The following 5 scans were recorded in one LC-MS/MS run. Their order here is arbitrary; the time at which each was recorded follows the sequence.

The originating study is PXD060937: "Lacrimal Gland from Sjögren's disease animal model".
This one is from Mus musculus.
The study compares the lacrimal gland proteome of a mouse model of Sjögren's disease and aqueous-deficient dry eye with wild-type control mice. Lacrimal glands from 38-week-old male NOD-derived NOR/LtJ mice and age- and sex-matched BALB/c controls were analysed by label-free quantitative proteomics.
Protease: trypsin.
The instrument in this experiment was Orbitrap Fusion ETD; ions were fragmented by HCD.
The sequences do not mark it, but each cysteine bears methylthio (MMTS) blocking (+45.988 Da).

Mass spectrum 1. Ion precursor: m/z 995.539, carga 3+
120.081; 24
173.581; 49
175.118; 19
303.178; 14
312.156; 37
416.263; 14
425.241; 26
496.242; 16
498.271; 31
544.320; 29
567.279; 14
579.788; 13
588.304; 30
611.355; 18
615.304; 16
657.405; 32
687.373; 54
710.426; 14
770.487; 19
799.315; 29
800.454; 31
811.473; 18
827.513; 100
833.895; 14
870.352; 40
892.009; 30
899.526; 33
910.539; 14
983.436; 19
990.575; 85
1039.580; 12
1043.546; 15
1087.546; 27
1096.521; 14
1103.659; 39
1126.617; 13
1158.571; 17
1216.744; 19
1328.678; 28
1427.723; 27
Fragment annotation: y7 (827.513) | y8 (990.575) | PVDIYV internal (687.373) | y9 (1103.659) | PVD internal (312.156) | b8 (899.526) | y5 (657.405) | b7 (800.454) | y16++ (892.009) | PVDIY internal (588.304) | y4 (544.320) | PVDI internal (425.241) | y6 (770.487) | y10 (1216.744) | y1 (175.118) | PPTAE internal (496.242) | y19++ (1043.546) | y2 (303.178) | PPTAEA internal (567.279) | y3 (416.263)
Peptide call: IVPVDIYVPGCPPTAEALLYGILQLQR [98%]
Likely interfering peptide: TGPAATTLSDTAAAESLVDSSEVTVIGFFK, charge 3, m/z 995.84; its peaks: y4 (498.271) | y5 (611.355) | y6 (710.426) | y7 (811.473) | y8 (910.539) | y9 (1039.580) | y10 (1126.617) | b13 (1158.571) | y12 (1328.678)
Elution time: 120.4 minutes

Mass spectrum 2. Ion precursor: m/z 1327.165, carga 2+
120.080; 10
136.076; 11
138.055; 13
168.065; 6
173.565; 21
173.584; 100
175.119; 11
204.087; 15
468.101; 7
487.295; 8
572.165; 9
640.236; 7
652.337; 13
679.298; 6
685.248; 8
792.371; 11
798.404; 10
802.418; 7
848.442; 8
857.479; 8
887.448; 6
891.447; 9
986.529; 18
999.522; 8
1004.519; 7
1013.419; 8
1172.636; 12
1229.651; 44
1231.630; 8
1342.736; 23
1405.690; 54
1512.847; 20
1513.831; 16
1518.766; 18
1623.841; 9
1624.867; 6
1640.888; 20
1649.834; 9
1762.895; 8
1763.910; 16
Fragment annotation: y11 (1229.651) | y12 (1342.736) | y14 (1512.847) | y15 (1640.888) | y8 (986.529) | y10 (1172.636) | Imm-Y (136.076) | y1 (175.119) | y15-NH3 (1623.841) | b4 (572.165) | y7 (857.479) | y4 (487.295) | b8 (1013.419) | b5 (685.248)
Peptide call: YCMQLSQIQGLIGSVEEQLAQLR [99%]
Elution time: 121.4 minutes

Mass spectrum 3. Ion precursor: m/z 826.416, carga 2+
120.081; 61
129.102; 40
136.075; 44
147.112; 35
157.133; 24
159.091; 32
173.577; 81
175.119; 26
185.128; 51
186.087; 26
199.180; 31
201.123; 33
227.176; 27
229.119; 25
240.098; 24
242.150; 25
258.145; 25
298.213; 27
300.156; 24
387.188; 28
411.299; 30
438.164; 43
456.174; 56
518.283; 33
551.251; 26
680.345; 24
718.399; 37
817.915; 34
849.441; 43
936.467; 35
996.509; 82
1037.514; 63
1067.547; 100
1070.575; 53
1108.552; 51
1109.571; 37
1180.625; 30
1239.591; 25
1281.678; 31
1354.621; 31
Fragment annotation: y10 (1037.514) | y11 (1108.552) | b2 (185.128) | y1-H2O (129.102) | y1 (147.112) | y9 (936.467) | y13 (1354.621) | b3 (298.213) | y12 (1239.591) | y6 (680.345) | ALD internal (300.156) | a2 (157.133)
Peptide call: LALDMATNAACASLLK [99%]
Elution time: 85.0 minutes

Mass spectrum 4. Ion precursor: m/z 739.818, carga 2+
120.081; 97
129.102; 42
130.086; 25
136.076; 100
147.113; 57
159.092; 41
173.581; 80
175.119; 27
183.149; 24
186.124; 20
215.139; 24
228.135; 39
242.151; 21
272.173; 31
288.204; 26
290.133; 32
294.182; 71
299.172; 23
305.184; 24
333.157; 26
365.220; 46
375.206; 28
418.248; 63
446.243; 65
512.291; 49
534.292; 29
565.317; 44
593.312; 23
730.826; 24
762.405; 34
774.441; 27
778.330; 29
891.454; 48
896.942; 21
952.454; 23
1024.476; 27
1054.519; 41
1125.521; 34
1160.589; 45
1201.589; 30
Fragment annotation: Imm-Y (136.076) | Imm-F (120.081) | y1 (147.113) | y8 (891.454) | y1-H2O (129.102) | y9 (1054.519) | y7 (762.405) | y10 (1201.589) | y5 (534.292) | y1-NH3 (130.086) | prec-H2O++ (730.826) | y3 (305.184)
Peptide call: QCFYEDITQGTK [99%]
Elution time: 59.4 minutes

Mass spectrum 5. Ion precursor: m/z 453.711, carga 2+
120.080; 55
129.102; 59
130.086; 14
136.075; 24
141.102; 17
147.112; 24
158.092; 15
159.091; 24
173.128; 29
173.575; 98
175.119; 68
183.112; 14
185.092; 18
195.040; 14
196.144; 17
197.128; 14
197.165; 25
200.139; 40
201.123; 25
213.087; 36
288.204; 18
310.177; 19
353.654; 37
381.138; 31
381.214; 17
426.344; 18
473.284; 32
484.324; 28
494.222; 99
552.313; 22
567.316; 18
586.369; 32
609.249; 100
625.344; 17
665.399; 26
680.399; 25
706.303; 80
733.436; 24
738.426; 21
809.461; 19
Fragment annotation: y5 (609.249) | y4 (494.222) | y6 (706.303) | y1 (175.119) | y6++ (353.654) | y3 (381.138) | a2 (173.128) | b2 (201.123) | y1-NH3 (158.092) | b2-H2O (183.112)
Peptide call: ISPDLCGR [99%]
Elution time: 46.2 minutes